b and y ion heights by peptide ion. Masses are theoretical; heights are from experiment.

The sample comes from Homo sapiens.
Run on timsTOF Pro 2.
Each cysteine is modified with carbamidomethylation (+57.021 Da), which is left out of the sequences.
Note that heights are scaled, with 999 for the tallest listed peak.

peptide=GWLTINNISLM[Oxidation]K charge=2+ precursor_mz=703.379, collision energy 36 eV
571.3239		999 <b5>
835.4342		960 <y7>
685.3668		926 <b6>
458.2398		639 <b4>
244.1080		634 <b2>
294.1482		565 <y2>
607.3484		526 <y5>
721.3913		478 <y6>
494.2643		453 <y4>
948.5182		419 <y8>
1049.5659		380 <y9>

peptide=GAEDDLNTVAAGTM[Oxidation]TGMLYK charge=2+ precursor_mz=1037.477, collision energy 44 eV
611.3221		999 <y5>
310.1761		650 <y2>
423.2602		632 <y3>
816.3370		601 <b8>
960.4529		491 <y8>
258.1085		464 <b3>
712.3698		389 <y6>
715.2893		256 <b7>
1159.5486		208 <y11>
1088.5115		93 <y10>

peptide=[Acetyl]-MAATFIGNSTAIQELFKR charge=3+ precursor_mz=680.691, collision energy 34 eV
450.2823		999 <y3>
812.4463		981 <y14(2+)>
862.9702		887 <y15(2+)>
502.7980		804 <y8(2+)>
1004.5887		762 <y8>
933.5516		703 <y7>
738.9121		692 <y13(2+)>
1105.6365		668 <y9>
820.4676		550 <y6>
682.3701		544 <y12(2+)>
734.3542		532 <b7>
316.1326		508 <b3>
1192.6685		272 <y10>
596.8379		142 <y10(2+)>

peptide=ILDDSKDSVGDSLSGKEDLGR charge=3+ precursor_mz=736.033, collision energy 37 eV
873.9232		999 <b17(2+)>
710.3574		823 <y14(2+)>
544.2613		812 <b5>
774.4105		769 <y7>
588.7964		683 <y11(2+)>
767.8708		640 <y15(2+)>
932.9478		628 <y18(2+)>
973.4836		628 <b9>
931.4367		624 <b18(2+)>
1233.6069		624 <y12>
531.2829		620 <y10(2+)>
345.2245		593 <y3>
589.2940		585 <y5>
861.4424		581 <y8>
460.2514		578 <y4>
875.4343		574 <y17(2+)>
990.4612		515 <y19(2+)>
831.9183		500 <y16(2+)>
1047.0033		484 <y20(2+)>
616.7857		421 <b12(2+)>
1145.5321		375 <b11>
787.3832		363 <b7>
874.4152		363 <b8>
1332.6754		300 <y13>
717.3890		293 <y6>
1232.5641		246 <b12>
672.3563		242 <b6>
974.5266		219 <y9>

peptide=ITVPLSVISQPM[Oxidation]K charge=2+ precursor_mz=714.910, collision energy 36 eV
391.2010		999 <y3>
606.2916		757 <y5>
905.4761		711 <y8>
818.4440		676 <y7>
1115.6129		641 <y10>
719.3756		616 <y6>
1018.5601		616 <y9>
519.2595		565 <y4>
524.3442		565 <b5>
1315.7290		454 <y12>
611.3763		363 <b6>

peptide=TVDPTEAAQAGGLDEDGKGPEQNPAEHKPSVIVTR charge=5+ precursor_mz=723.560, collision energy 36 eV
929.9921		999 <y17(2+)>
386.2398		734 <y7(2+)>
450.2873		520 <y8(2+)>
518.8167		477 <y9(2+)>
771.4723		453 <y7>
785.3676		453 <b8>
899.5673		429 <y8>
1165.6688		416 <y10>
714.3304		368 <b7>
667.3830		363 <y12(2+)>
316.1503		347 <b3>
1447.8016		335 <y13>
913.4261		320 <b9>
994.0396		279 <y18(2+)>
375.2350		265 <y3>
488.3191		258 <y4>
514.2507		245 <b5>
1022.5504		241 <y19(2+)>
984.4633		238 <b10>
643.2933		221 <b6>
674.4196		217 <y6>
587.3875		108 <y5>
1036.6262		77 <y9>

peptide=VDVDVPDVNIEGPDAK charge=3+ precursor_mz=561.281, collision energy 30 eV
616.2937		999 <y6>
218.1499		667 <y2>
487.2511		612 <y5>
529.2617		564 <y10(2+)>
577.7880		538 <y11(2+)>
528.2664		520 <b5>
429.1980		487 <b4>
843.4207		461 <y8>
430.2296		361 <y4>
839.4146		361 <b8>
953.4575		358 <b9>
942.4891		339 <y9>
729.3777		317 <y7>
740.3461		37 <b7>

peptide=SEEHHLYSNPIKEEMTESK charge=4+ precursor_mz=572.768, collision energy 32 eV
853.3608		999 <y7>
620.2423		850 <b5>
464.2351		787 <y4>
696.8374		713 <y12(2+)>
491.2315		639 <y8(2+)>
549.2360		635 <b9(2+)>
733.3264		605 <b6>
596.2999		576 <y10(2+)>
912.9147		568 <b15(2+)>
981.4557		539 <y8>
234.1448		535 <y2>
367.1668		531 <b6(2+)>
653.3214		523 <y11(2+)>
724.3182		523 <y6>
778.3691		498 <y13(2+)>
597.7623		475 <b10(2+)>
896.3897		475 <b7>
547.7736		460 <y9(2+)>
847.3945		427 <b14(2+)>
483.1834		382 <b4>
903.4406		382 <y15(2+)>
363.1874		357 <y3>
1191.5925		327 <y10>
492.2145		308 <b8(2+)>
983.4218		286 <b8>
595.2756		267 <y5>
1097.4647		260 <b9>
1305.6355		260 <y11>
1071.4758		245 <b18(2+)>
963.4385		230 <b16(2+)>
1194.5175		171 <b10>

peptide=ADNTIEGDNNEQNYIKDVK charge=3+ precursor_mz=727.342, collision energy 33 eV
833.3893		999 <y14(2+)>
768.8681		772 <y13(2+)>
889.9314		637 <y15(2+)>
402.1619		462 <b4>
644.2886		380 <b6>

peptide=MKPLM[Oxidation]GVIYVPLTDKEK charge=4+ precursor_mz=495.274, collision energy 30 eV
260.1427		999 <b2>
337.6718		979 <b6(2+)>
415.7346		919 <y7(2+)>
830.4618		919 <y7>
519.2773		729 <y4>
276.1554		662 <y2>
465.2687		662 <y8(2+)>
929.5302		650 <y8>
733.4091		547 <y6>
620.3250		535 <y5>
773.4048		535 <b7>
404.2504		516 <y3>
525.2797		464 <b9(2+)>
681.3874		452 <y12(2+)>
1049.5522		436 <b9>
886.4889		432 <b8>
674.3364		103 <b6>

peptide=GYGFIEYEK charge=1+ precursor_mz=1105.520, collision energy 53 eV
439.2187		999 <y3>
425.1819		648 <b4>
278.1135		525 <b3>
681.3454		503 <y5>
667.3086		500 <b6>
538.2660		470 <b5>
828.4138		470 <y6>
568.2613		449 <y4>
1048.4985		398 <y8>
959.4146		395 <b8>
830.3719		366 <b7>
885.4352		232 <y7>

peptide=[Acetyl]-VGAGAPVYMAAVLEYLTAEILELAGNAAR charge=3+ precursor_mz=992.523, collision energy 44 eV
973.5333		999 <y18(2+)>
559.2947		868 <y6>
317.1932		813 <y3>
914.5054		642 <y9>
488.2576		615 <y5>
431.2361		563 <y4>
1227.6692		464 <y12>
672.3787		444 <y7>
923.9991		420 <y17(2+)>
246.1561		369 <y2>
801.4213		345 <y8>
1156.6321		246 <y11>
1027.5895		182 <y10>

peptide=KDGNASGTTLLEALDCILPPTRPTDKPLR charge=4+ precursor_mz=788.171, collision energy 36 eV
639.3699		999 <y11(2+)>
695.9119		737 <y12(2+)>
594.2988		538 <b12(2+)>
629.8173		522 <b13(2+)>
473.2354		420 <b10(2+)>
880.4302		392 <b17(2+)>
731.3318		373 <b8>
832.4692		357 <y14(2+)>
486.2307		334 <b5>
686.3594		301 <b14(2+)>
1058.5476		285 <b11>
832.3795		280 <b9>
529.7775		269 <b11(2+)>
889.9827		262 <y15(2+)>
385.2558		259 <y3>
946.5248		246 <y16(2+)>
1046.5646		236 <y18(2+)>
513.3508		234 <y4>
743.8728		234 <b15(2+)>
590.8435		230 <y10(2+)>
573.2627		229 <b6>
1258.6273		227 <b13>
945.4636		222 <b10>
628.3777		206 <y5>
982.0433		202 <y17(2+)>
416.6934		200 <b9(2+)>
752.4539		199 <y13(2+)>
630.2842		186 <b7>
823.8881		179 <b16(2+)>
1103.1067		169 <y19(2+)>
826.4781		125 <y7>
936.9722		121 <b18(2+)>
1187.5902		121 <b12>
1261.6495		121 <b24(2+)>

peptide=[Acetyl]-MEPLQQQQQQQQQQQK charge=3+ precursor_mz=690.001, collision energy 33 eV
458.2358		999 <y7(2+)>
778.3822		979 <y12(2+)>
883.4506		958 <y14(2+)>
522.2651		918 <y8(2+)>
275.1714		785 <y2>
787.4057		688 <y6>
1281.5892		637 <b10>
714.3529		612 <y11(2+)>
1171.5814		576 <y9>
513.2377		545 <b4>
659.3471		530 <y5>
403.2299		423 <y3>
1299.6400		398 <y10>
531.2885		382 <y4>
915.4643		357 <y7>
1043.5228		250 <y8>
947.9719		117 <y15(2+)>
1665.7649		51 <b13>